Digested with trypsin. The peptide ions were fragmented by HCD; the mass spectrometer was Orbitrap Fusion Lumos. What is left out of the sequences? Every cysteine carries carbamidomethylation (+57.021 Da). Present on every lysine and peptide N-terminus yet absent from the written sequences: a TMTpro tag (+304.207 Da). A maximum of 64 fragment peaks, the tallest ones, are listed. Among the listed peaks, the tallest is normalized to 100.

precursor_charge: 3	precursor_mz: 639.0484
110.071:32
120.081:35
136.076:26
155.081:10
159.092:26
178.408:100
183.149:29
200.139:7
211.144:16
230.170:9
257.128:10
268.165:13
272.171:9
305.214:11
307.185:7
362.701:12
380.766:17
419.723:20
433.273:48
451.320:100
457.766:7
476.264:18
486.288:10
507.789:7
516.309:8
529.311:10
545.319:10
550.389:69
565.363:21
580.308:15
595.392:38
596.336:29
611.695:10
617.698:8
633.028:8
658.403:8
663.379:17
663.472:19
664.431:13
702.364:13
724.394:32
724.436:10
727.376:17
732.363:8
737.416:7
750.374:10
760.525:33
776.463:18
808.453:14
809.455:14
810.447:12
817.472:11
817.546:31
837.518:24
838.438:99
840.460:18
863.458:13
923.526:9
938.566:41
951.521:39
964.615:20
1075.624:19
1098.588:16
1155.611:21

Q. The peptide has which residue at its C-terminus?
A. Lysine, written K.

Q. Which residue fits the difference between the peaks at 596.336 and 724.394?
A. Peak-to-peak difference 128.058; matches glutamine (Q), residue mass 128.059.

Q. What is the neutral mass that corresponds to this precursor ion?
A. It comes to 1914.123 Da, via (m/z − 1.00728) × 3.

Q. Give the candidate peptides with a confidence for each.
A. QYQNIFGPLVK
P(correct): 99%

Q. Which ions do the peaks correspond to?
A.
immonium F 120.081
immonium Y 136.076
int. GP 155.081
int. PL-CO 183.149
int. PL 211.144
int. GPL 268.165
whole tag 305.214
y4++ 380.766
b1+ 433.273
y1+ 451.320
y2+ 550.389
b2+ 596.336
y3+ 663.472
b3+ 724.394
y4+ 760.525
a4+ 810.447
y5+ 817.546
b4+ 838.438
a5+ 923.526
b5+ 951.521
y6+ 964.615
b6+ 1098.588
b7+ 1155.611

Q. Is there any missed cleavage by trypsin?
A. Zero missed sites.

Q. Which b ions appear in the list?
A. b1, b2, b3, b4, b5, b6 and b7.

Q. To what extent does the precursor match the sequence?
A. The error is +0.5 ppm, given a calculated m/z of 639.0481.